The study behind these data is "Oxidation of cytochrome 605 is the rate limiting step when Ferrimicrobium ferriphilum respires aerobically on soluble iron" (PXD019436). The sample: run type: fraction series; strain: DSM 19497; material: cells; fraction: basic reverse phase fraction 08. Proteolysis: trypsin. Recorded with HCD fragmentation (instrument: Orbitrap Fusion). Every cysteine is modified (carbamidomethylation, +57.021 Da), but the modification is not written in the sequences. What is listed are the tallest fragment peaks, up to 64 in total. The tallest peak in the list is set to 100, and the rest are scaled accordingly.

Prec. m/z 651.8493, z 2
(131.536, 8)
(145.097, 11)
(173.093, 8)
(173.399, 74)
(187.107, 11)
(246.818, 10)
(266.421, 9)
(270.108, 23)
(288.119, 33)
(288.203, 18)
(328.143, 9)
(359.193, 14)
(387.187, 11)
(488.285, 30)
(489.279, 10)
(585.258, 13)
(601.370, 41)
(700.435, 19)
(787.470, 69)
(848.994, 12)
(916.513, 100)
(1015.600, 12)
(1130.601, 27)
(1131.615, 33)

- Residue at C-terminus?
  Arginine, i.e. R.

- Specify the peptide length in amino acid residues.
  It has 12 residues.

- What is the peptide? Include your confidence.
    ATDVESVLAELR: 99%

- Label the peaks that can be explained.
  y2: 288.203
y4: 488.285
y5: 601.370
y6: 700.435
y7: 787.470
y8: 916.513
y10: 1130.601
b2: 173.093
b3: 288.119
b4: 387.187
b3-H2O: 270.108
b6-H2O: 585.258
a2: 145.097
a4: 359.193
internal-SV: 187.107

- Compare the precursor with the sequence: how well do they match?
  Using the theoretical m/z of 651.8486, one obtains an error of +1.0 ppm.

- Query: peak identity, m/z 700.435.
  The peak at m/z 700.435 is assigned to y6, which represents the last 6 residues (VLAELR), charge 1+.

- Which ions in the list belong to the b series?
  b2, b3 and b4.

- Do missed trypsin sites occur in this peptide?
  No missed sites.